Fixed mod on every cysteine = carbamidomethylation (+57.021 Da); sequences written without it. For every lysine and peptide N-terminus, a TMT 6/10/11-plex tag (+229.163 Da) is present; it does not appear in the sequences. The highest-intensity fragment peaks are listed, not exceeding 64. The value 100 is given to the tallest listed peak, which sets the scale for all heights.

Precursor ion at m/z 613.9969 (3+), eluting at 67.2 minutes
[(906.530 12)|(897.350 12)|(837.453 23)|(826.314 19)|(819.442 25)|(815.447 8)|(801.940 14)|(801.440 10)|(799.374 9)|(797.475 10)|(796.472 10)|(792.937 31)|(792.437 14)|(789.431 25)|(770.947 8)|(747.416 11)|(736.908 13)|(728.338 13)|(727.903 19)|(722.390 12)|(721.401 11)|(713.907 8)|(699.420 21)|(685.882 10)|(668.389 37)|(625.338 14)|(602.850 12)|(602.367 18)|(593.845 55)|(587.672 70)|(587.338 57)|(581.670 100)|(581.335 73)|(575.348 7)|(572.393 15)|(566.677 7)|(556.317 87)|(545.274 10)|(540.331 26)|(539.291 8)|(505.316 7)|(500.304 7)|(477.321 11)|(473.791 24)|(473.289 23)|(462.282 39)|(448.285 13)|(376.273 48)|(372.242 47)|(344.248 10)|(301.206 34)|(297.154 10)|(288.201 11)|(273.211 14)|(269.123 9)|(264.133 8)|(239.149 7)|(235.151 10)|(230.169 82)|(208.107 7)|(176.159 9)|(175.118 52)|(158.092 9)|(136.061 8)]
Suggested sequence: AAPAQVRPPS(ph)PGNIR
ID confidence: 99%
Modifications: phosphorylation on S10; Calculated monoisotopic mass: 1838.9719 Da; Error: -1.7 ppm; Bonds covered: 8 of 14; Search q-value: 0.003; Species: Homo sapiens; Precursor neutral mass: 1838.969 Da; Residues the ladder does not order: P3-A4, V6-R7, P8-S10, P11-N13
Peak identities: 581.670 -> precursor-H3PO4 3+ 13C, 556.317 -> y5, 230.169 -> whole tag, 581.335 -> precursor-H3PO4 3+, 593.845 -> b10-H3PO4 2+, 175.118 -> y1, 372.242 -> b2, 462.282 -> b7 2+, 668.389 -> b5, 301.206 -> b1, 540.331 -> b4, 819.442 -> y8-H3PO4, 727.903 -> b13-H3PO4 2+, 625.338 -> y6-H3PO4, 273.211 -> a1, 722.390 -> y7-H3PO4, 906.530 -> b7-NH3, 288.201 -> y2, 721.401 -> y14-H3PO4 2+, 297.154 -> int PAQ, 685.882 -> y13-H3PO4 2+, 344.248 -> a2, 269.123 -> int PGN, 158.092 -> y1-NH3, 539.291 -> y5-NH3

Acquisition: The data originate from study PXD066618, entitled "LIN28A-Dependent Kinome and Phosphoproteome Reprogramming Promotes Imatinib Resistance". The sample under study is from Homo sapiens. Experimental condition: material: cells; medium: IMDM with GlutaMAX and 10% fetal bovine serum; extract: pSer/pThr phosphopeptides (Ti4+-IMAC). Digest: trypsin. Spectra from Q Exactive Plus, fragmentation method HCD.